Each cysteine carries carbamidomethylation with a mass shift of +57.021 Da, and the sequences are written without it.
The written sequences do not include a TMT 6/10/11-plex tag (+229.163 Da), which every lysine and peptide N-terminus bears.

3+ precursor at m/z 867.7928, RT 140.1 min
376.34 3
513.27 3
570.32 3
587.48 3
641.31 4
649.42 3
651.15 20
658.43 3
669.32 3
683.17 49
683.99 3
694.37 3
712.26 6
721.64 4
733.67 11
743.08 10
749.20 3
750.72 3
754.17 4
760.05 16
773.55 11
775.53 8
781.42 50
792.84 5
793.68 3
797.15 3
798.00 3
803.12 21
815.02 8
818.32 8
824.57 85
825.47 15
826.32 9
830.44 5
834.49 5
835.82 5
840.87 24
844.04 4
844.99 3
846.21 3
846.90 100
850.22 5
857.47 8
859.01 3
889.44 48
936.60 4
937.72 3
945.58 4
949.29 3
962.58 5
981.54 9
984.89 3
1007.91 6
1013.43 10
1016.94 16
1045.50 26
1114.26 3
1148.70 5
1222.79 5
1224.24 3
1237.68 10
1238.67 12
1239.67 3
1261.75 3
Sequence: AM(ox)EGIFIKPSVEPSAGHDEL (prob. 98%)
Modified residues: oxidation on M2 | Chemical formula: C110[13C]8H187N25[15N]2O36S | Monoisotopic mass: 2600.3562 Da | Explained intensity: 45% | Bond coverage: 10 of 19 | From protein: Stromal cell-derived factor 2-like protein 1 (SDF2L1, Q9HCN8) | Species: Homo sapiens
Fragment annotation: b11^2 (824.57); b18^3 (781.42); b8^2 (683.17); b12^2 (889.44); b16^2 (1045.50); b15^2 (1016.94); y12 (1237.68); b17^3 (743.08); y17^2 (1013.43); b14^2 (981.54); y6 (641.31); y4 (513.27); y3 (376.34); y5 (570.32); y16^2 (984.89)

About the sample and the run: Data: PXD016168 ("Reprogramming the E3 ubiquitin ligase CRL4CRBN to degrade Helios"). Sample source (organism): Homo sapiens. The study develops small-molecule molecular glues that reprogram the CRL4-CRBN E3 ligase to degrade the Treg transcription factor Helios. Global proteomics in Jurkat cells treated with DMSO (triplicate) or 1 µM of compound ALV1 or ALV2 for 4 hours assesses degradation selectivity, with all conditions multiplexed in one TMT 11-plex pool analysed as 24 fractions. Sample details: run type: fraction series; strain: Jurkat; material: cells; health: T-cell acute lymphoblastic leukemia cell line; time: 4 hours; tmt channels: vehicle (DMSO) x3, ALV1 1 µM, ALV2 1 µM; fraction: 13. The digesting enzyme was trypsin. Fragmentation: CID; instrument: Orbitrap Fusion Lumos. Fragment masses are of low resolution, good to about 0.5 m/z.